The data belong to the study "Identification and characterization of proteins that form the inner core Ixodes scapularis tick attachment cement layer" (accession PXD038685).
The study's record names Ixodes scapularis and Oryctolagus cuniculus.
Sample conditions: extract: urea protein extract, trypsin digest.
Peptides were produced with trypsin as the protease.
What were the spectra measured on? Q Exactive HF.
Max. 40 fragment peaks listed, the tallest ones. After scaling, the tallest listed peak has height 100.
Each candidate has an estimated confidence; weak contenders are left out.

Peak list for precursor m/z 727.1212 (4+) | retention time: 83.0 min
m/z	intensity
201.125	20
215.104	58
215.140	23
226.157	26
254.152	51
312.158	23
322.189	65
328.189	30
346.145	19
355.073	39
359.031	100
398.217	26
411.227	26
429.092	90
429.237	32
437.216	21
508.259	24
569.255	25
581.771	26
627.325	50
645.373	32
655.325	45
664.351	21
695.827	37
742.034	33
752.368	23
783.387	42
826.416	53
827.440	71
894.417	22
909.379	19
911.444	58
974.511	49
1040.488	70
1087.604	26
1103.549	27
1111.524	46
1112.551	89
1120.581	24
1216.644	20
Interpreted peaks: y3 +HNK at 398.217 | y5 +TQ at 627.325 | y7 +TV at 827.440 | y8 +F at 974.511 | y9 +L at 1087.604 | y10 +E at 1216.644 | y17^3 at 655.325 | y19^2 +PY at 1112.551 | y19^3 at 742.034 | y22^3 +PGV at 826.416 | b2 +VD at 215.104 | b3 +L at 328.189 | b4 +T at 429.237 | y19-18^2 at 1103.549 | b4-18 at 411.227 | internal-TV at 201.125 | internal-LT at 215.140 | internal-PGV at 254.152
Leading candidate: VDLTPGVPYSHTAHDVELFTVTQHNK
Confidence: 90%
Source protein: Putative vitellogenin-2 (A0A4D5RGL4) | Position in protein: 1437-1462 | Species: Ixodes scapularis | Measured neutral mass: 2904.456 Da | Order not shown by the fragments: V1-D2, P5-V7, P8-Y9, S10-V16, T20-V21, T22-Q23, H24-K26